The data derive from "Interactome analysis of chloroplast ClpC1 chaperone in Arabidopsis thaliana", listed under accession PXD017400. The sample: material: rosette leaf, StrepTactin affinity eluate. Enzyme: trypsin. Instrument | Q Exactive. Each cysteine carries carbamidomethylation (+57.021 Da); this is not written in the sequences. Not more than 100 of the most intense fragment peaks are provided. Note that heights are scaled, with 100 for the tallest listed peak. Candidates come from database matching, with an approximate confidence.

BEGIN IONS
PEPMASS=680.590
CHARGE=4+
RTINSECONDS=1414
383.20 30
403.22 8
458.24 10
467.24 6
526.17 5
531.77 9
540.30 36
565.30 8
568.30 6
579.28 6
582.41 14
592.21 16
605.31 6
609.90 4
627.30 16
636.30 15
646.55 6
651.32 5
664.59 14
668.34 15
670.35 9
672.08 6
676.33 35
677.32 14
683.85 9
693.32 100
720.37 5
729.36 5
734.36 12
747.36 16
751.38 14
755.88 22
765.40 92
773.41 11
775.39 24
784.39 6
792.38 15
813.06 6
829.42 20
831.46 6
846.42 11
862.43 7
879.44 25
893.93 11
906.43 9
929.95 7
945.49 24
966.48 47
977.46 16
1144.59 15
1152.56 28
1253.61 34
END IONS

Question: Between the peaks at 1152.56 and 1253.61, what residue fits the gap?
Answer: Between the peaks lies a gap of 101.05, matching threonine (T), for which the residue mass is 101.05.

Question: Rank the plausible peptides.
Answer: KGVSM[+15.9949]TNKAEFGSITWSNPQHEVR, almost certain

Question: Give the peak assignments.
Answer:
383.20 → y6(2+)
403.22 → y3
458.24 → b9-H2O(2+)
467.24 → b9(2+)
531.77 → b10(2+)
605.31 → b11(2+)
627.30 → y10(2+)
651.32 → y5-NH3
664.59 → precursor-CH4SO(4+)
668.34 → y5
676.33 → precursor-NH3(4+)
677.32 → b13(2+)
683.85 → y11(2+)
734.36 → b7
747.36 → y13-NH3(2+)
755.88 → y13(2+)
765.40 → y6
775.39 → b15-H2O(2+)
784.39 → b15(2+)
829.42 → y14(2+)
862.43 → y7-NH3
879.44 → y7
893.93 → y15(2+)
966.48 → y8
1152.56 → y9
1253.61 → y10

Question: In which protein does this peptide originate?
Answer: Subtilisin-like protease SBT1.8 (SBT1.8, Q9ZUF6), residues 721 to 744; number of other genes with the same peptide: 4.

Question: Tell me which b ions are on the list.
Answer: b7, b9, b10, b11, b13 and b15.

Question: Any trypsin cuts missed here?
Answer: 2 missed: after K1 and K8.